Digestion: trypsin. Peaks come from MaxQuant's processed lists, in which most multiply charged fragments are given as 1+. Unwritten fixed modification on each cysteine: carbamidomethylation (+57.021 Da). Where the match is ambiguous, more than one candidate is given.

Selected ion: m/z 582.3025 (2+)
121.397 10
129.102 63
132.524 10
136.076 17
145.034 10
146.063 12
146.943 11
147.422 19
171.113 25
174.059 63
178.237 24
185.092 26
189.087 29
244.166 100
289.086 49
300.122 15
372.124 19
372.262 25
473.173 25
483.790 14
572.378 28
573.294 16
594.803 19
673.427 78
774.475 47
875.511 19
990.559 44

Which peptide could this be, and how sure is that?
(+42.01)-MDTTTSIKPK (secure, 99%)

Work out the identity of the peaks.
244.166: y2 | 372.262: y3 | 572.378: y5 | 673.427: y6 | 774.475: y7 | 875.511: y8 | 990.559: y9 | 174.059: b1 | 289.086: b2 | 129.102: y1-H2O | 372.124: b3-H2O | 473.173: b4-H2O | 146.063: a1 | 573.294: p-H2O²⁺ | 189.087: internal TS

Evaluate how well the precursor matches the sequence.
Calculation gives m/z 582.3025, hence an error of +0.1 ppm.

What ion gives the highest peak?
m/z 244.166: y2, the last 2 residues (PK), charge 1+.

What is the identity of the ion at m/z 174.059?
That's b1 at m/z 174.059, in other words the first residue (M), charge 1+.